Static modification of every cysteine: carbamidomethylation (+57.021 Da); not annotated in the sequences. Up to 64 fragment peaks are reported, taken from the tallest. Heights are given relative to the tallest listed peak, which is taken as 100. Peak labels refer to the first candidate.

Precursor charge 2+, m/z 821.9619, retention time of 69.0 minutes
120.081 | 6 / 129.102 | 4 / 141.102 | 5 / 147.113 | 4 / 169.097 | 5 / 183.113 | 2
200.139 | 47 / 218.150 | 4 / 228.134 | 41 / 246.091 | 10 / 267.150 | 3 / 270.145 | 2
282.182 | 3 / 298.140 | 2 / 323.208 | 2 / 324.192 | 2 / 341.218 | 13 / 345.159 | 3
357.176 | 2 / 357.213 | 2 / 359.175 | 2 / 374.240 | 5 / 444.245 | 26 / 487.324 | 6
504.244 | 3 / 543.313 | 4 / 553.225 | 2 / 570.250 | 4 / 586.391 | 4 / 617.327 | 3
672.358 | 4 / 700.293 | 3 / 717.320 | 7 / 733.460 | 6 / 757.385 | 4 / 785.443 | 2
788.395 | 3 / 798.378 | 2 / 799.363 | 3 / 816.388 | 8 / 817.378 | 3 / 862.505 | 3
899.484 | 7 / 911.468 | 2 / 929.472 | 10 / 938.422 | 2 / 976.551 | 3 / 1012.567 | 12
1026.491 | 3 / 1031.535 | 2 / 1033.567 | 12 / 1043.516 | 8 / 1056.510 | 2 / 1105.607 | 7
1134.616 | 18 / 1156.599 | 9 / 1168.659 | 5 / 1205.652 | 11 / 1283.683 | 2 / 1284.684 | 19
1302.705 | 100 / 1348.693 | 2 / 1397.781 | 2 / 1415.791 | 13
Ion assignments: 147.113 y1 | 374.240 y3 | 487.324 y4 | 586.391 y5 | 733.460 y6 | 862.505 y7 | 976.551 y8 | 1033.567 y9 | 1134.616 y10 | 1205.652 y11 | 1302.705 y12 | 1415.791 y13 | 228.134 b2 | 341.218 b3 | 1156.599 b11 | 129.102 y1-H2O | 357.213 y3-NH3 | 1284.684 y12-H2O | 1397.781 y13-H2O | 323.208 b3-H2O | 324.192 b3-NH3 | 200.139 a2 | 141.102 internal PA-CO | 169.097 internal PA | 270.145 internal PAT | 282.182 internal LPA | 570.250 internal PATGNE | 120.081 imm. F
Assignment: NILPATGNEFVINIK
Posterior probability: 0.99
Also possible: none in contention
Modifications: none
Molecular formula: C75H123N19O22
Monoisotopic mass: 1641.9090 Da
Precursor error: +0.1 ppm
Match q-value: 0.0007
Observed mass: 1641.909 Da

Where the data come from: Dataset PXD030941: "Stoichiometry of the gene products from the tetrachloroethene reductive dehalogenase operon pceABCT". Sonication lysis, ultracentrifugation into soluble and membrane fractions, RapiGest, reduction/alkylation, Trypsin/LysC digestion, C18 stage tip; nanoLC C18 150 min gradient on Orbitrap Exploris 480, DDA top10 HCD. Proteins were digested with trypsin. For these measurements the instrument was Orbitrap Exploris 480.